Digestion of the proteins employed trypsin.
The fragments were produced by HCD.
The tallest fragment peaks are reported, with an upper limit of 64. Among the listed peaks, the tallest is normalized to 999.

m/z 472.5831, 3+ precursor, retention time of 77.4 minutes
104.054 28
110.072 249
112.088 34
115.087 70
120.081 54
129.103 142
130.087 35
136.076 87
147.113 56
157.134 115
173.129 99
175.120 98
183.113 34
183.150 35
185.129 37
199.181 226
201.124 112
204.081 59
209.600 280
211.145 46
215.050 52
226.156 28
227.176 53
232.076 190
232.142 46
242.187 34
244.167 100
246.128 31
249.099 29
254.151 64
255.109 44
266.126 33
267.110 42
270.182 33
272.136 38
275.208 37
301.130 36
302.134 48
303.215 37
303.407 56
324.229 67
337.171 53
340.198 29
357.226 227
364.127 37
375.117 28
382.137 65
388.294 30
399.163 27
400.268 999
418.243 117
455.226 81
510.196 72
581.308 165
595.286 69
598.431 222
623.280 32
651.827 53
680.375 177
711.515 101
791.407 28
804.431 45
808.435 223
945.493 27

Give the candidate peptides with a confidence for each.
LLDEHQVYSVGR
Posterior probability: 99%

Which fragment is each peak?
175.120  y1+
232.142  y2+
418.243  y4+
581.308  y5+
680.375  y6+
808.435  y7+
945.493  y8+
595.286  y10++
651.827  y11++
227.176  b2+
791.407  y7-NH3+
199.181  a2+
364.127  int DEH-H2O
382.137  int DEH
510.196  int DEHQ
110.072  imm H
112.088  imm R-NH3
136.076  imm Y